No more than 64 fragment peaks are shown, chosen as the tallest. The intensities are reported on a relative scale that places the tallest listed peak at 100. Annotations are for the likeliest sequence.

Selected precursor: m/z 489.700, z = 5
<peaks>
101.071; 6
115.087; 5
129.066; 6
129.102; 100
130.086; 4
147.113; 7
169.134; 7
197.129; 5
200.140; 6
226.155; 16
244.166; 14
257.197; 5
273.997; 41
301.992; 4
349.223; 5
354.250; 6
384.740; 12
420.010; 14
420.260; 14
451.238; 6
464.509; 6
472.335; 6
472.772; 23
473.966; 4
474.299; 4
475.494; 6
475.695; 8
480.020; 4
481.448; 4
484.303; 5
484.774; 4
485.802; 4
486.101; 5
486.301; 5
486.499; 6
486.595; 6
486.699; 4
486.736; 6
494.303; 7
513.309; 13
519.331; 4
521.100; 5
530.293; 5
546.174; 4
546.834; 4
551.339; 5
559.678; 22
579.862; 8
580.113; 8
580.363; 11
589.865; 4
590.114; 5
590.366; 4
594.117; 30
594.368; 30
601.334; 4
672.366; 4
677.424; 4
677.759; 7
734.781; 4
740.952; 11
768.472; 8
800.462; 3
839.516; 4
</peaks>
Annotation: 129.10 -> y1-H2O, 559.68 -> y18+++, 226.16 -> y2-H2O, 244.17 -> y2, 513.31 -> y11++, 384.74 -> b8++, 740.95 -> y16++, 475.70 -> y25^5 isotope, 768.47 -> b8, 147.11 -> y1, 494.30 -> y16+++, 677.76 -> y21+++ isotope, 129.07 -> b2, 475.49 -> y25^5, 101.07 -> a2, 354.25 -> int. KPK, 486.50 -> p-NH3^5 isotope, 486.30 -> p-NH3^5, 486.10 -> p-H2O^5, 530.29 -> y6, 677.42 -> y21+++, 486.70 -> p-NH3^5 2nd isotope, 130.09 -> y1-NH3, 474.30 -> b15+++ isotope, 672.37 -> y8, 601.33 -> y7, 546.83 -> b12++, 473.97 -> b15+++, 800.46 -> y9
Sequence: AGGTKPKKPVGAAKKPKKAAGGATPK
Confidence in the match: 90%
Modifications: none | Chemical formula: C109H194N34O29 | Matched intensity: 50% | Taxon: Homo sapiens

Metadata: The sample was sourced from Homo sapiens. Sample conditions: strain: K562; material: nuclear fraction; extract: total protein; method: nanoLC-MS/MS Q Exactive Plus, data-dependent; fraction: unfractionated. Proteins were subjected to digestion with trypsin. Fragmentation was carried out by HCD.